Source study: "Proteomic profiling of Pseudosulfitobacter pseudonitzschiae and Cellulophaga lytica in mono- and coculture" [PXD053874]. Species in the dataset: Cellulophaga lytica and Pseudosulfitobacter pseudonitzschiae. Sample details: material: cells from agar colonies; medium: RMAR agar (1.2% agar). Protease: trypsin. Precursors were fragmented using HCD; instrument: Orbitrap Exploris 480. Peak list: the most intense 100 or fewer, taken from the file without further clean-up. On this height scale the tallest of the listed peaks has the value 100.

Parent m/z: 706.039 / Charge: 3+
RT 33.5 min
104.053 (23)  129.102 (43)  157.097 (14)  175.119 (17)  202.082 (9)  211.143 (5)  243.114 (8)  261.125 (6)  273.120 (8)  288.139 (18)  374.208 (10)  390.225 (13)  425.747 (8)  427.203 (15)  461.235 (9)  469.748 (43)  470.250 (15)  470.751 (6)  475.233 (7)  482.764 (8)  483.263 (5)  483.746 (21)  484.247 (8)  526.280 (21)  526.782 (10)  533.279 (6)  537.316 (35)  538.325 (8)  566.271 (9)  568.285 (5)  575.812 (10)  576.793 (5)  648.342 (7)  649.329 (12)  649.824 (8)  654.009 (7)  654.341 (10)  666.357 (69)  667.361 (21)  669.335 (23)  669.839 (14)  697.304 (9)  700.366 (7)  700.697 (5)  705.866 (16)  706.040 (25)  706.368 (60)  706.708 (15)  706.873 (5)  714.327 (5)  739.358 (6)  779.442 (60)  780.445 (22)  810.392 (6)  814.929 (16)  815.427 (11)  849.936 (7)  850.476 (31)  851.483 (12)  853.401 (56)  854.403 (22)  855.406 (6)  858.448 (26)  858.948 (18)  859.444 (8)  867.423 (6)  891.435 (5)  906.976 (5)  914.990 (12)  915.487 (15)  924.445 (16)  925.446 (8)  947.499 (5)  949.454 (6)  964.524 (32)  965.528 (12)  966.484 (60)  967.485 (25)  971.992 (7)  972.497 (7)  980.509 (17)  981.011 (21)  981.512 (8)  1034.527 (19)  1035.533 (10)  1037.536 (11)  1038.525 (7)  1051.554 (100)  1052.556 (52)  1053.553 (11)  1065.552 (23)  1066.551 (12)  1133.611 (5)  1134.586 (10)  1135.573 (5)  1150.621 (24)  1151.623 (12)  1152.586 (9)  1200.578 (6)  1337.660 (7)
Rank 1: GVMLSHNNLVSNALESFKR
Confidence in the match: 99%
Mods: none
Molecular formula: C91H150N28O28S
Theoretical neutral mass: 2115.0895 Da
Backbone bonds with an ion: 14 of 18
Protein match: Long-chain-fatty-acid--CoA ligase (Celly_2547, F0RIM0)
Species: Cellulophaga lytica
Assigned peaks:
y1	175.119
y4	537.316
y5	666.357
y6	779.442
y6²⁺	390.225
y7	850.476
y7²⁺	425.747
y8	964.524
y8²⁺	482.764
y9	1051.554
y9²⁺	526.280
y10	1150.621
y10²⁺	575.812
y14²⁺	814.929
y15²⁺	858.448
y16²⁺	914.990
y17²⁺	980.509
y17³⁺	654.009
b2	157.097
b3	288.139
b7	739.358
b8	853.401
b8²⁺	427.203
b9	966.484
b9²⁺	483.746
b10	1065.552
b10²⁺	533.279
b11	1152.586
b11²⁺	576.793
b13	1337.660
b13²⁺	669.335
y5-H2O	648.342
y5-NH3	649.329
y8-NH3	947.499
y9-NH3	1034.527
y15-NH3²⁺	849.936
y17-NH3²⁺	971.992
b9-NH3	949.454
b9-NH3²⁺	475.233
b11-NH3²⁺	568.285
a2	129.102
p-NH3³⁺	700.366
p³⁺	706.040
internal SN	202.082
internal SNA	273.120
M immonium	104.053
y8²⁺ isotope	483.263
b9²⁺ isotope	484.247
y9²⁺ isotope	526.782
y4 isotope	538.325
y17³⁺ isotope	654.341
y5 isotope	667.361
b13²⁺ isotope	669.839
p-NH3³⁺ isotope	700.697
p³⁺ isotope	706.368
p³⁺ 2nd isotope	706.708
y6 isotope	780.445
y14²⁺ isotope	815.427
y7 isotope	851.483
b8 isotope	854.403
b8 2nd isotope	855.406
y15²⁺ isotope	858.948
y15²⁺ 2nd isotope	859.444
y16²⁺ isotope	915.487
y8 isotope	965.528
b9 isotope	967.485
y17-NH3²⁺ isotope	972.497
y17²⁺ isotope	981.011
y17²⁺ 2nd isotope	981.512
y9-NH3 isotope	1035.533
y9 isotope	1052.556
y9 2nd isotope	1053.553
b10 isotope	1066.551
y10 isotope	1151.623